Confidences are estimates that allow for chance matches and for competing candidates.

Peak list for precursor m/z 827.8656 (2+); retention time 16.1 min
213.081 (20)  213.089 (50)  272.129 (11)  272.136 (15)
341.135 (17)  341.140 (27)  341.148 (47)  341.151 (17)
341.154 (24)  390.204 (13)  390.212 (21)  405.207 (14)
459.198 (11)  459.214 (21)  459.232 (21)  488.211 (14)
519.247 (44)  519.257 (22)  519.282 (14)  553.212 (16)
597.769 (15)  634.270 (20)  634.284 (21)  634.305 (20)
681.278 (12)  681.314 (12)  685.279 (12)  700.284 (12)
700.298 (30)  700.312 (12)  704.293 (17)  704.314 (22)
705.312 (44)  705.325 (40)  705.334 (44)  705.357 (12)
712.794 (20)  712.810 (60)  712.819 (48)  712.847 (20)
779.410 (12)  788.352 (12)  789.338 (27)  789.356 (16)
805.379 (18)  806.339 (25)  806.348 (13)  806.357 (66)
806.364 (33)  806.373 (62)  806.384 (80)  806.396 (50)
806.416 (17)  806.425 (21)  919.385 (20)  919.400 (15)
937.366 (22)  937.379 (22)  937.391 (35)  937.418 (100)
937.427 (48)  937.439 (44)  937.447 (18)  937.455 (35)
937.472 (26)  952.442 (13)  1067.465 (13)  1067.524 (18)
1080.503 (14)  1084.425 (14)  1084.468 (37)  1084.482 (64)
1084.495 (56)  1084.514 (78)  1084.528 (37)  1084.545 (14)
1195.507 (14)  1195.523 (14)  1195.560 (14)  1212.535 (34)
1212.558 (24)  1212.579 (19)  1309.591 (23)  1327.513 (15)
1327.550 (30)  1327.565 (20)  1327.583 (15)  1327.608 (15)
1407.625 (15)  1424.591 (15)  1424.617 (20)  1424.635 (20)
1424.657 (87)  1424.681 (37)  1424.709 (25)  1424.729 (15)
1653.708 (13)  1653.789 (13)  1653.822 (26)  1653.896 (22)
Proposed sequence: ETPDQFMTADETRN (very high)
Molecular formula: C67H103N19O28S; Theoretical neutral mass: 1653.6941 Da; Explained intensity: 23%; Cleavages seen: 10 of 13; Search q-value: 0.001; Source protein: CD44 antigen (CD44, P16070); Position in protein: 719-732; Species: Homo sapiens; Observed mass: 1653.717 Da; Stretches of unproven order: E1-T2, T12-N14
Fragment annotation:
y12 2+ 712.810
b2-H2O 213.089
PDQ internal 341.148
y6 705.312
y9 1084.468
y8 937.391
y10 1212.535
y7 806.364
b6-H2O 700.298
y7-NH3 789.338
y4 519.257
y5 634.284
y3 390.212
y12 1424.617
y11 1327.565
y12-NH3 2+ 704.293
y2-NH3 272.136
y8-H2O 919.400
y10-H2O 2+ 597.769
y10-NH3 1195.507
PDQF internal 488.211
y9-NH3 1067.465
y7-H2O 788.352

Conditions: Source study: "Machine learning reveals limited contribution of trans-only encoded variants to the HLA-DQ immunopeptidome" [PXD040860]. Sample origin: Homo sapiens. Sample details: run type: fraction series; strain: IHW09075; material: HLA-homozygous B lymphoblastoid cells; medium: RPMI with 15% fetal bovine serum and sodium pyruvate; extract: HLA-DQ-bound peptides (SPVL3 antibody affinity eluate); fraction: RP-HPLC fraction 19. No protease step here; the peptides were measured undigested. Mass spectrometer used: TripleTOF 5600.